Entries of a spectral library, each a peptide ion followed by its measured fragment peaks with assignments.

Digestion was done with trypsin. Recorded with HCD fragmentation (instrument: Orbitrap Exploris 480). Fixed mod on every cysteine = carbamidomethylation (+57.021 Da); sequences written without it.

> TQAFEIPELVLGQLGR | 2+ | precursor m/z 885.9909
101.071 / 2% (imm Q)
119.081 / 8%
120.081 / 3% (imm F)
129.103 / 3%
136.076 / 3%
175.119 / 3% (y1+)
183.149 / 3% (internal-IP-CO)
191.117 / 2% (internal-AF-CO)
195.076 / 4%
199.181 / 2%
211.144 / 8% (internal-IP)
212.103 / 2% (b2-H2O+)
219.113 / 4% (internal-AF)
227.102 / 3% (internal-PE)
227.175 / 5%
230.113 / 27% (b2+)
232.140 / 3% (y2+)
277.119 / 3% (internal-FE)
301.150 / 22% (b3+)
311.172 / 3%
324.229 / 7%
330.142 / 2% (internal-AFE-H2O)
348.155 / 7% (internal-AFE)
420.224 / 3% (a4+)
423.296 / 2%
430.195 / 3%
448.219 / 6% (b4+)
449.212 / 2%
459.189 / 2%
461.242 / 3% (internal-AFEI)
465.163 / 3%
502.193 / 2%
525.262 / 2%
530.306 / 5% (y5+)
543.271 / 3%
549.275 / 2%
556.313 / 2%
559.248 / 5% (b5-H2O+)
564.223 / 3%
577.261 / 14% (b5+)
602.315 / 4%
643.385 / 8% (y6+)
645.328 / 4%
662.354 / 3% (a6+)
672.336 / 4% (b6-H2O+)
673.339 / 5%
690.343 / 7% (b6+)
723.880 / 3%
742.446 / 3%
774.366 / 2%
788.383 / 16%
855.542 / 2% (y8+)
859.455 / 3%
984.578 / 3% (y9+)
1006.518 / 3%
1081.636 / 100% (y10+)
1082.942 / 2%
1102.591 / 3%
1103.579 / 2%
1194.718 / 17% (y11+)
1323.760 / 12% (y12+)
1470.837 / 9% (y13+)
1501.816 / 3%
1541.870 / 11% (y14+)
Probability correct: 0.99

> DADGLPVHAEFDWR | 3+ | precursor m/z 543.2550
102.055 / 18% (imm E)
110.071 / 21% (imm H)
120.081 / 36% (imm F)
129.103 / 15%
130.086 / 6%
136.075 / 24%
141.066 / 15%
142.050 / 6%
143.118 / 10% (internal-GL-CO)
147.113 / 8%
159.076 / 100% (a2+)
159.092 / 6% (imm W)
169.096 / 7%
169.134 / 13% (internal-PV-CO)
171.113 / 5% (internal-GL)
173.128 / 10%
175.118 / 11% (y1+)
183.149 / 23% (internal-LP-CO)
185.128 / 6%
185.165 / 7%
187.071 / 41% (b2+)
187.145 / 5%
197.129 / 9% (internal-PV)
199.181 / 6%
201.123 / 10%
203.121 / 5%
204.134 / 6%
211.142 / 19% (internal-LP)
215.139 / 6%
240.134 / 7%
244.092 / 6% (internal-ADG)
258.144 / 6%
268.167 / 5% (internal-GLP)
302.099 / 7% (b3+)
303.200 / 6%
359.116 / 5% (b4+)
361.199 / 67% (y2+)
444.207 / 7%
480.718 / 19% (y7++)
531.283 / 7%
578.778 / 25% (y9++)
600.244 / 8%
613.332 / 5%
623.296 / 8% (y4+)
664.334 / 6%
698.342 / 5%
717.355 / 5%
721.352 / 13% (y12++)
722.341 / 6%
752.340 / 8% (y5+)
760.405 / 8%
796.356 / 16%
823.376 / 24% (y6+)
859.479 / 6%
860.467 / 6%
960.438 / 18% (y7+)
966.474 / 5%
972.553 / 12%
1059.488 / 5% (y8+)
1060.487 / 5% (y8+ 13C)
1081.487 / 8%
1082.504 / 6%
1156.527 / 16%
1157.560 / 6%
Probability correct: 0.99

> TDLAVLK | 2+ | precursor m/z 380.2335
101.071 / 4%
102.055 / 13%
110.071 / 5%
120.080 / 9%
124.039 / 8%
127.086 / 20%
129.066 / 13%
129.102 / 19% (y1-H2O+)
130.086 / 11% (y1-NH3+)
132.080 / 5%
141.066 / 37%
145.061 / 4%
145.097 / 8%
147.112 / 32% (y1+)
157.134 / 3%
159.076 / 56%
159.092 / 47%
170.060 / 7%
171.076 / 38%
171.112 / 5%
173.055 / 5%
175.090 / 15%
175.119 / 28%
185.128 / 9%
185.164 / 7%
187.070 / 26%
187.087 / 3%
189.086 / 44% (a2+)
199.071 / 5% (b2-H2O+)
199.179 / 5%
201.122 / 7%
203.085 / 7%
213.160 / 4%
217.081 / 50% (b2+)
229.118 / 6%
239.175 / 3%
242.186 / 5% (y2-H2O+)
258.160 / 6%
260.196 / 38% (y2+)
271.175 / 8%
278.665 / 18%
284.196 / 21% (internal-LAV)
286.152 / 4%
288.202 / 27%
300.154 / 14% (internal-DLA)
330.165 / 6% (b3+)
359.265 / 18% (y3+)
373.152 / 4%
375.236 / 6%
387.270 / 47%
399.223 / 10% (internal-DLAV)
401.199 / 5% (b4+)
430.301 / 39% (y4+)
488.319 / 8%
531.323 / 4%
532.318 / 4%
543.385 / 65% (y5+)
554.300 / 5%
556.327 / 5%
559.355 / 34%
573.349 / 100%
640.405 / 5% (y6-H2O+)
645.367 / 4%
658.412 / 47% (y6+)
Probability correct: 0.98